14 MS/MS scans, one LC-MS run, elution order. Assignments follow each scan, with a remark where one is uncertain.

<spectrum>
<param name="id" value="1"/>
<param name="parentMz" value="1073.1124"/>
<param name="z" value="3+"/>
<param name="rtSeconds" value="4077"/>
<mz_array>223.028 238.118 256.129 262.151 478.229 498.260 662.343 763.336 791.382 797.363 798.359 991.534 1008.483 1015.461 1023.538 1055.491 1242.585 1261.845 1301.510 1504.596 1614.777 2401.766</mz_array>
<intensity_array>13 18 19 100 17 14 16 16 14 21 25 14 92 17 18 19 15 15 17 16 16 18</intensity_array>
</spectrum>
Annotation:
262.151 y2 +SR
478.229 y4 +TD
662.343 y6 +AI
791.382 y7 +E
1015.461 y9 +SH
238.118 int(PGT-H2O)
256.129 int(PGT)
Rank 1: SGSPGTADTSGM[Oxidation]DYNEGGGAGGAGMSHEAITDSR selected as M+1
Estimated confidence: 0.30
Could also be: SGSPGTADTSGMDYNEGGGAGGAGM[Oxidation]SHEAITDSR selected as M+1, probability 0.25

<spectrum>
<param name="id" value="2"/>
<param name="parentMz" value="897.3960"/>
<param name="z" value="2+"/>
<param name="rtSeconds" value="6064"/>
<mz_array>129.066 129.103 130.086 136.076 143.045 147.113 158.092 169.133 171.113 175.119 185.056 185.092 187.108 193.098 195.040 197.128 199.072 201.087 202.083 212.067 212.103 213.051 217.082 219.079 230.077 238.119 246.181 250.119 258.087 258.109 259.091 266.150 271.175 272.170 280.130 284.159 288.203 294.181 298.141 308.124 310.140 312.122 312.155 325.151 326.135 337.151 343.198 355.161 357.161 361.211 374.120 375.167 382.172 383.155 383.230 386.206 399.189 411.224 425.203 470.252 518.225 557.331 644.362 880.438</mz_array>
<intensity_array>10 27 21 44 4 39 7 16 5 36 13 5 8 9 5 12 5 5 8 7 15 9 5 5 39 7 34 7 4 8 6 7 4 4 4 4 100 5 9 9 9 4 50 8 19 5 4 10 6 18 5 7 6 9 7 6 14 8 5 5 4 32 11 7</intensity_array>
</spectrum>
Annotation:
147.113 y1 +K
246.181 y2 +V
361.211 y3 +D
557.331 y5 +PV
644.362 y6 +S
230.077 b2 +DN
129.103 y1-H2O
130.086 y1-NH3
343.198 y3-H2O
212.067 b2-H2O
213.051 b2-NH3
325.151 b3-H2O
326.135 b3-NH3
382.172 b4-H2O
383.155 b4-NH3
202.083 a2
266.150 int(SPV-H2O)
284.159 int(SPV)
312.155 int(PVD)
399.189 int(SPVD)
411.224 int(PVDV)
136.076 imm Y
Rank 1: DNLGYTD[Dehydrated]EEMSPVDVK
Estimated confidence: 0.25
Could also be: DNLGYT[Dehydrated]DEEMSPVDVK, probability 0.20; DNLGYTDE[Dehydrated]EMSPVDVK, probability 0.15; DNLGYTDEE[Dehydrated]MSPVDVK, probability 0.15

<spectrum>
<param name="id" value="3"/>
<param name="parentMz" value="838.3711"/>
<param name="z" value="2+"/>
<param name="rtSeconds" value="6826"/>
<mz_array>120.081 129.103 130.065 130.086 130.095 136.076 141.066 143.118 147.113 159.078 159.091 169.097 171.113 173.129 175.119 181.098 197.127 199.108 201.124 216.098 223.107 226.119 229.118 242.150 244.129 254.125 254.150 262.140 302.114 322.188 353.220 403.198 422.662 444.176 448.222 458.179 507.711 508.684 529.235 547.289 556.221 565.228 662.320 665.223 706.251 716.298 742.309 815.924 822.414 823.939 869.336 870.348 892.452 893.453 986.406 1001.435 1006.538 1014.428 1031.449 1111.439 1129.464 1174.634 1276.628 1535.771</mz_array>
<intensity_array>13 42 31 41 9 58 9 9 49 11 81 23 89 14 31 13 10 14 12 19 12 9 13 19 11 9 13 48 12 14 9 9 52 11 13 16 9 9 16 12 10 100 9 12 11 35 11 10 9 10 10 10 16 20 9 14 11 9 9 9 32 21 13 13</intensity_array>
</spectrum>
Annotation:
147.113 y1 +K
262.140 y2 +D
448.222 y3 +W
547.289 y4 +V
662.320 y5 +D
171.113 b2 +LG
242.150 b3 +A
1014.428 b11
1129.464 b12 +D
129.103 y1-H2O
130.086 y1-NH3
244.129 y2-H2O
1111.439 b12-H2O
143.118 a2
216.098 int(GAS)
136.076 imm Y
159.091 imm W
Rank 1: LGASYAAGDAVDVWDK + a calcium ion in place of two protons (+37.947 Da) (site open)
Estimated confidence: 0.40
Could also be: none found

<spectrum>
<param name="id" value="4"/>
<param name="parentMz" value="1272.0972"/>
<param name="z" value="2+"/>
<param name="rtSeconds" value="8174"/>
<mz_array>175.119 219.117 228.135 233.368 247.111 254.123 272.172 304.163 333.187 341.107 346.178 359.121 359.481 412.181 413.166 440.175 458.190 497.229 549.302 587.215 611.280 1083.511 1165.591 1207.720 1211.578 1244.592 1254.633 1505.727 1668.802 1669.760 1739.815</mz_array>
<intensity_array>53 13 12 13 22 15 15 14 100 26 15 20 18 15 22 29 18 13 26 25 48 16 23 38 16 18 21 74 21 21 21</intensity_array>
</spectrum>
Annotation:
175.119 y1 +R
333.187 y3 +GT
611.280 y5 +YD
1165.591 y10
1505.727 y14
1668.802 y15 +Y
1739.815 y16 +A
359.121 b3 +EDN
458.190 b4 +V
341.107 b3-H2O
440.175 b4-H2O
587.215 b5-H2O
219.117 int(VM[Oxidation]-CO)
228.135 int(VQ)
247.111 int(VM[Oxidation])
346.178 int(VM[Oxidation]V)
Rank 1: EDNVM[Oxidation]VVAYPAGDVLVQDYDGTR selected as M+1
Estimated confidence: 0.90
Could also be: none found
Elemental formula: C109H168N28O40S
Intensity explained: 65%

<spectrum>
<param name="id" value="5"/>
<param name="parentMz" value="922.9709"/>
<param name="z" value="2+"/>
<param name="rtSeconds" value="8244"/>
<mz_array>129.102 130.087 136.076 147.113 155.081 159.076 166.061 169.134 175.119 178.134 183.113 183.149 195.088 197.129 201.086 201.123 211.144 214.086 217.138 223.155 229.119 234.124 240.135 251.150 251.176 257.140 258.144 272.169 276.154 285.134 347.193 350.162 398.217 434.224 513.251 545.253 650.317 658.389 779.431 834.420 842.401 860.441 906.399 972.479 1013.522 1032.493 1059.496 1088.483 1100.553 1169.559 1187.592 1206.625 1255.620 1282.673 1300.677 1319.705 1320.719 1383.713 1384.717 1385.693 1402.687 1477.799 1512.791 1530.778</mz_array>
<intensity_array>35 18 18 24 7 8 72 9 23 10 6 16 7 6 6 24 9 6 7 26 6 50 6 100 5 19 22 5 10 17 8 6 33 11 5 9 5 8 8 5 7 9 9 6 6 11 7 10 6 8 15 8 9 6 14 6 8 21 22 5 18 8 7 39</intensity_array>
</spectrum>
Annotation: none made
Rank 1: unidentified

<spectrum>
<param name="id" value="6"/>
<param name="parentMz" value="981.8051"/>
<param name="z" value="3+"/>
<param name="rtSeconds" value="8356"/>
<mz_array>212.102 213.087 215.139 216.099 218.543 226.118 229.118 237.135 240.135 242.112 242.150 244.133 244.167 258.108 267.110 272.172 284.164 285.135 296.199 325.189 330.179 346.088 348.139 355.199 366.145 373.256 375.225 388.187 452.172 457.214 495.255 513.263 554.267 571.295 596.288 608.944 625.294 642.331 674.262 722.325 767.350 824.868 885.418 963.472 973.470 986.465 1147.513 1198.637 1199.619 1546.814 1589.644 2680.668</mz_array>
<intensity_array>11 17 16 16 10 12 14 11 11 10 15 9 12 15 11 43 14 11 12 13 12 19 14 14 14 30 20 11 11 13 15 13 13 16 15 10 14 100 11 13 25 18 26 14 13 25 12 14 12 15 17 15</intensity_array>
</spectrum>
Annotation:
571.295 y6
642.331 y7 +A
885.418 y10 +GAD
986.465 y11 +T
457.214 y5-NH3
554.267 y6-NH3
258.108 int(ADA)
346.088 int(DDD)
596.288 int(PDVHF)
Rank 1: IIDDDM[Oxidation]TEPDVHFSIVLTGADAPNGAGR selected as M+1
Estimated confidence: 0.60
Could also be: none found

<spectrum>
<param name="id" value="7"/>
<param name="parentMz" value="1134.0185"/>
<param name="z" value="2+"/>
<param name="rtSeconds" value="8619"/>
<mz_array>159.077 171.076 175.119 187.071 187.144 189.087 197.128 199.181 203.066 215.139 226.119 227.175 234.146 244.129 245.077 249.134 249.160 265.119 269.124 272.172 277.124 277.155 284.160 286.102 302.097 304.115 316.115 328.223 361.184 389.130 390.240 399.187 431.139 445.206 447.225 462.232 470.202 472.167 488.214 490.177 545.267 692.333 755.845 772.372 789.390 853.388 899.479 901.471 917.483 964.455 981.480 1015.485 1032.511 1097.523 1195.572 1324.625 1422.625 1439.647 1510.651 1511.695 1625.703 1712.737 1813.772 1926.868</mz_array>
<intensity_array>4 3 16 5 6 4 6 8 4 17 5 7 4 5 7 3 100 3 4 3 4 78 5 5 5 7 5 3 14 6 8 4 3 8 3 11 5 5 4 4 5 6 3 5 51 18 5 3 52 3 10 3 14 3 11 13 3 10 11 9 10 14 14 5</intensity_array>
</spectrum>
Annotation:
175.119 y1 +R
361.184 y3 +GE
462.232 y4 +T
853.388 y7 +PFM[Oxidation]
981.480 y8 +K
277.155 b2 +YL
390.240 b3 +L
1511.695 b13
445.206 y4-NH3
545.267 y5-CH4SO
692.333 y6-CH4SO
789.390 y7-CH4SO
917.483 y8-CH4SO
964.455 y8-NH3
1032.511 y9-CH4SO
1195.572 y10-CH4SO
1324.625 y11-CH4SO
1439.647 y12-CH4SO
1625.703 y14-CH4SO
1712.737 y15-CH4SO
1926.868 y17-CH4SO
249.160 a2
159.077 int(TG)
171.076 int(TS-H2O)
187.071 int(DA)
187.144 int(LT-CO)
189.087 int(TS)
197.128 int(LT-H2O)
199.181 int(LL-CO)
203.066 int(SD)
215.139 int(LT)
227.175 int(LL)
244.129 int(DK)
245.077 int(DE)
286.102 int(TSD-H2O)
302.097 int(DAD)
304.115 int(TSD)
316.115 int(ADE)
328.223 int(LLT)
389.130 int(SDAD)
431.139 int(DADE)
Rank 1: YLLTSDADEYDKPFM[Oxidation]TGER
Estimated confidence: 0.90
Could also be: none found
Elemental formula: C99H147N23O36S
Precursor mass error: +5.5 ppm
Intensity explained: 85%

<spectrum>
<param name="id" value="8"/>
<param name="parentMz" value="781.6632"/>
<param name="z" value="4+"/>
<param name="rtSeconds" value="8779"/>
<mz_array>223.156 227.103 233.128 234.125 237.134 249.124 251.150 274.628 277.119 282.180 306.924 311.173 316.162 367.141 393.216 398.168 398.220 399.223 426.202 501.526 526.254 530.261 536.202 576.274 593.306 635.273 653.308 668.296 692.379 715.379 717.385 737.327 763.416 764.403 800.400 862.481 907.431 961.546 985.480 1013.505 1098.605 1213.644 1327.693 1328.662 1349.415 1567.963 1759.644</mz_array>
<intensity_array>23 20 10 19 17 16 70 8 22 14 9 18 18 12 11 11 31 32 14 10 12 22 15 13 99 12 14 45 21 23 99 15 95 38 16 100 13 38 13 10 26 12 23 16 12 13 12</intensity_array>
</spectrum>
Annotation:
593.306 y5
692.379 y6 +V
763.416 y7 +A
862.481 y8 +V
961.546 y9 +V
1098.605 y10 +H
1213.644 y11 +D
1327.693 y12 +N
800.400 b14²⁺
316.162 y3-NH3
576.274 y5-NH3
311.173 int(NPV)
398.220 int(HLF)
426.202 int(PVND)
Rank 1: LVFEDDKGALHLFNPVNDHVVAVPYTGR selected as M+1
Estimated confidence: 0.50
Could also be: LVFEDDKGALHLFNPVN[Deamidated]DHVVAVPYTGR, probability 0.35

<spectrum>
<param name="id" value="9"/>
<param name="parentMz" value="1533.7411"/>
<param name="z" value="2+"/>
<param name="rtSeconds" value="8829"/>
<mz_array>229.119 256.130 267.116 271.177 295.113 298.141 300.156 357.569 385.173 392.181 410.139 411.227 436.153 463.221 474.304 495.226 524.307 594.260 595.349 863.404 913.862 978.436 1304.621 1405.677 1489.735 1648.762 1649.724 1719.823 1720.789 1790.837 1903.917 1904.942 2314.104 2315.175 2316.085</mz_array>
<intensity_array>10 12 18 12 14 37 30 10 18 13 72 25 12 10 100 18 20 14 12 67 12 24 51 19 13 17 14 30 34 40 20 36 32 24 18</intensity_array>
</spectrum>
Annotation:
474.304 y4
863.404 y7 +NC[Carbamidomethyl]D
978.436 y8 +D
1304.621 y11 +PTK
1405.677 y12 +T
1648.762 y15 +DGA
1790.837 y17 +AA
1903.917 y18 +L
295.113 b2 +MY
410.139 b3 +D
594.260 b5 +LA
271.177 y2-NH3
267.116 a2
229.119 int(DL)
256.130 int(ASP)
298.141 int(PAE)
300.156 int(DLA)
385.173 int(SPAE)
392.181 int(YDL)
411.227 int(PAEI)
463.221 int(YDLA)
524.307 int(PAEIL)
595.349 int(PAEILA)
Rank 1: MYDLAASPAEILAADGATPTKDNC[Carbamidomethyl]DSVIR selected as M+1
Estimated confidence: 0.90
Could also be: none found
Elemental formula: C129H209N35O47S2
Intensity explained: 72%

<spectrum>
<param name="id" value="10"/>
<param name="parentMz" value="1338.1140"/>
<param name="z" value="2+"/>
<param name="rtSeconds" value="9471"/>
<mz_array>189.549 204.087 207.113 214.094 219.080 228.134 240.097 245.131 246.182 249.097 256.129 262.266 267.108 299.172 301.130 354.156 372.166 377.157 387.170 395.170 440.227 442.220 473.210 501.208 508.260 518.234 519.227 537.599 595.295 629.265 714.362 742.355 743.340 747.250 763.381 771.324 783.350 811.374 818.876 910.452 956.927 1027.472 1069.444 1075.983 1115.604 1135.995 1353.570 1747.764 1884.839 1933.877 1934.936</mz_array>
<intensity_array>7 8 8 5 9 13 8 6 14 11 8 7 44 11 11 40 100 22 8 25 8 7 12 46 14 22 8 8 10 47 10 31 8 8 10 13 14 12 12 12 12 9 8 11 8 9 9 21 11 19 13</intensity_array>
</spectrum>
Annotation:
246.182 y2 +VK
508.260 y4 +MM
595.295 y5 +S
763.381 y7 +PA
1747.764 y16
1933.877 y18 +SV
372.166 b3 +AYH
501.208 b4 +E
629.265 b5 +Q
742.355 b6 +L
783.350 b14²⁺
818.876 b15²⁺ +A
956.927 b17²⁺ +FE
354.156 b3-H2O
811.374 b7-H2O
910.452 b8-H2O
1075.983 b20-NH3²⁺
207.113 a2
714.362 a6
219.080 int(SM)
249.097 int(HE-H2O)
256.129 int(PAS)
267.108 int(HE)
301.130 int(YH)
377.157 int(HEQ-H2O)
387.170 int(PASM)
395.170 int(HEQ)
Rank 1: AYHEQLSVAEITNAAFEPASMMVK + a calcium ion in place of two protons (+37.947 Da) (site open)
Estimated confidence: 0.40
Could also be: none found

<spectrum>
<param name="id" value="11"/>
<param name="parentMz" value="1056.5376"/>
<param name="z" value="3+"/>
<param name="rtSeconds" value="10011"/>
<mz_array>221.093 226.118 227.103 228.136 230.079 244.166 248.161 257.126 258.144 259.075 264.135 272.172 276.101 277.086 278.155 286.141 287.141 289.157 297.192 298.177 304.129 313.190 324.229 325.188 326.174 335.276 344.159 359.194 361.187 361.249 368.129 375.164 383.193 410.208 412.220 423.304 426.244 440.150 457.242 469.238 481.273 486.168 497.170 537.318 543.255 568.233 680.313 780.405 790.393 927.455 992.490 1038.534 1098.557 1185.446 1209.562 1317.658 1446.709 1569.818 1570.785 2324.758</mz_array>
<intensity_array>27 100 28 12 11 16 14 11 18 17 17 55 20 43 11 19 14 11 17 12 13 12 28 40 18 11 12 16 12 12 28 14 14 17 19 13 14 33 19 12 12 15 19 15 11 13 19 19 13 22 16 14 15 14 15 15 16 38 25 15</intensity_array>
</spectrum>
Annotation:
248.161 y2 +TK
361.249 y3 +I
790.393 y7
927.455 y8 +H
1569.818 y14
221.093 b2 +GY
368.129 b3 +M[Oxidation]
497.170 b4 +E
304.129 b3-CH4SO
Rank 1: GYM[Oxidation]EYINGLPLISQPEVFGLHENADITK selected as M+3
Estimated confidence: 0.70
Could also be: GYM[Oxidation]EYIN[Deamidated]GLPLISQPEVFGLHENADITK selected as M+2, probability 0.20

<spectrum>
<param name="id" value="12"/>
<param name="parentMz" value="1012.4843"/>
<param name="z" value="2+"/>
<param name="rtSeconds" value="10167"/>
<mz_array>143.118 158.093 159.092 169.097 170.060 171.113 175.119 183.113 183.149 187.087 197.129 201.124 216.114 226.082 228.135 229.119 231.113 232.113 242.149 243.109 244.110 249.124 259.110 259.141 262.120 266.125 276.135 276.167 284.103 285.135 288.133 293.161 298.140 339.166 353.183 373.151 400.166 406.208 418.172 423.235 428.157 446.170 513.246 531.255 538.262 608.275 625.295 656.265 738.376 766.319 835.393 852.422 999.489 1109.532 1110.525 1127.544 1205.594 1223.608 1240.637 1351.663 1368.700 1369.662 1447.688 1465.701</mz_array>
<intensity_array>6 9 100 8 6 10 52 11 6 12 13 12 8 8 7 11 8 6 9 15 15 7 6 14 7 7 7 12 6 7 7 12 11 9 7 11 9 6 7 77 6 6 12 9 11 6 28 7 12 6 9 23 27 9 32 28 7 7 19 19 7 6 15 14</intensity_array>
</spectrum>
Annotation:
175.119 y1 +R
276.167 y2 +T
423.235 y3 +F
538.262 y4 +D
625.295 y5 +S
738.376 y6 +L
852.422 y7 +N
999.489 y8 +F
1127.544 y9 +Q
1240.637 y10 +I
1368.700 y11 +Q
1465.701 y12 +N[Ammonia-loss]
229.119 b2 +LD
656.265 b6
158.093 y1-NH3
259.141 y2-NH3
406.208 y3-NH3
608.275 y5-NH3
835.393 y7-NH3
1109.532 y9-H2O
1110.525 y9-NH3
1223.608 y10-NH3
1351.663 y11-NH3
1447.688 y12-H2O
298.140 b3-H2O
766.319 b7-H2O
201.124 a2
216.114 int(GW-CO)
226.082 int(N[Ammonia-loss]Q)
228.135 int(NL)
231.113 int(FT-H2O)
242.149 int(QI)
244.110 int(GW)
249.124 int(FT)
262.120 int(FN)
276.135 int(QF)
284.103 int(WN[Ammonia-loss])
339.166 int(N[Ammonia-loss]QI)
428.157 int(SGWN[Ammonia-loss])
446.170 int(DSGW)
159.092 imm W
Rank 1: LDSGWN[Ammonia-loss]QIQFNLSDFTR
Estimated confidence: 0.60
Could also be: LDSGWNQ[Ammonia-loss]IQFNLSDFTR, probability 0.10

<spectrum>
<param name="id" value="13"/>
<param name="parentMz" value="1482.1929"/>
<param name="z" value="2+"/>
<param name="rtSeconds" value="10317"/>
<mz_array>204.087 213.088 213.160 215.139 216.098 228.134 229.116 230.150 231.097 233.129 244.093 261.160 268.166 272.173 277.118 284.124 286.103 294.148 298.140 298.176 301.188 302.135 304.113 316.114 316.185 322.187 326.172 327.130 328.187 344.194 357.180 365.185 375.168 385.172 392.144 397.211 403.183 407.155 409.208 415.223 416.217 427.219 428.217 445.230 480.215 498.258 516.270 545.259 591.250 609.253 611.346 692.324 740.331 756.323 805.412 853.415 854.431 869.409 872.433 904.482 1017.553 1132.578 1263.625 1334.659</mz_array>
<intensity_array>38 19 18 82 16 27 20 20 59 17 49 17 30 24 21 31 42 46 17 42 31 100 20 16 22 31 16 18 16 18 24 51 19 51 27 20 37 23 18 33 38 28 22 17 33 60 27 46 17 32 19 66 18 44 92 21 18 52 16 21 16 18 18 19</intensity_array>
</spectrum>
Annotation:
294.148 y2 +M[Oxidation]K
365.185 y3 +A
480.215 y4 +D
609.253 y5 +E
756.323 y6 +F
869.409 y7 +L
215.139 b2 +TL
316.185 b3 +T
445.230 b4 +E
516.270 b5 +A
872.433 b8 +LNE
230.150 y2-CH4SO
301.188 y3-CH4SO
416.217 y4-CH4SO
545.259 y5-CH4SO
591.250 y5-H2O
692.324 y6-CH4SO
805.412 y7-CH4SO
904.482 y8-CH4SO
1263.625 y11-CH4SO
1334.659 y12-CH4SO
298.176 b3-H2O
427.219 b4-H2O
498.258 b5-H2O
611.346 b6-H2O
854.431 b8-H2O
284.124 int(TEA-H2O)
302.135 int(TEA)
316.114 int(EDA)
328.187 int(DLV)
392.144 int(FED)
407.155 int(NEY)
428.217 int(EALN)
Rank 1: TLTEALNEYNETNAAMDLVLFEDAM[Oxidation]K selected as M+1
Estimated confidence: 0.50
Could also be: TLTEALNEYN[Deamidated]ETNAAMDLVLFEDAM[Oxidation]K, probability 0.25; TLTEALNEYNETN[Deamidated]AAMDLVLFEDAM[Oxidation]K, probability 0.15

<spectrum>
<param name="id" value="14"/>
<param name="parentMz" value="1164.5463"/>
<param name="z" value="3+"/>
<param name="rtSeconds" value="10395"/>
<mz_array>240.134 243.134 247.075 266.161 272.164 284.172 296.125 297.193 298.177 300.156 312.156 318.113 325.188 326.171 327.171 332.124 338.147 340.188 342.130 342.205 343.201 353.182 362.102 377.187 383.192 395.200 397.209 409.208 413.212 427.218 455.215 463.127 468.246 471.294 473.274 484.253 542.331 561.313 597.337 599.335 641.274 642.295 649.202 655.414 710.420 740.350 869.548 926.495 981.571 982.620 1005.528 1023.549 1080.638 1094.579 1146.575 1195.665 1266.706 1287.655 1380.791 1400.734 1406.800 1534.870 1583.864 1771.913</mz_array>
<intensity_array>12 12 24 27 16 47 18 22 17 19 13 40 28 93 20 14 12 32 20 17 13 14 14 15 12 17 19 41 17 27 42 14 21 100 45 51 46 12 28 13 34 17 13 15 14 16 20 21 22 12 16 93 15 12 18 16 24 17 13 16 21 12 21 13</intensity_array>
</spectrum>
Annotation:
284.172 y2 +HK
413.212 y3 +E
484.253 y4 +A
597.337 y5 +I
710.420 y6 +L
981.571 y9 +SAL
1080.638 y10 +V
1195.665 y11 +D
1266.706 y12 +A
926.495 y17²⁺
318.113 b3 +AMD
266.161 y2-H2O
395.200 y3-H2O
300.156 int(LAD)
326.171 int(PDL)
338.147 int(AEH)
362.102 int(DMD)
455.215 int(PDLE)
641.274 int(PDLEAD)
Rank 1: AMDMDSFMGQPDLEADVEQ[Deamidated]LADVSALLIAEHK selected as M+1
Estimated confidence: 0.40
Could also be: AMDMDSFMGQPDLEADVEQLADVSALLIAEHK selected as M+2, probability 0.30; AMDMDSFMGQ[Deamidated]PDLEADVEQLADVSALLIAEHK selected as M+1, probability 0.15

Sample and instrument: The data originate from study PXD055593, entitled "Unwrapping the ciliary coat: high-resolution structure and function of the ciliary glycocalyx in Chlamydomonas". Species: Chlamydomonas reinhardtii. The study characterises the ciliary glycocalyx of Chlamydomonas reinhardtii, whose main component is the mucin-like glycoprotein FMG1B, using cryo-EM, cryo-ET and proteomics, and compares wild type with fmg1b and fmg1a-fmg1b mutants. The runs deposited here are in-source CID LC-MS/MS analyses of isolated cilia from the wild-type strain, used to identify N-glycosites of FMG1B. Sample conditions: strain: M32; genotype: wild type; material: isolated cilia. Cleavage enzyme: trypsin. Fragmentation by HCD; spectra measured on Q Exactive HF.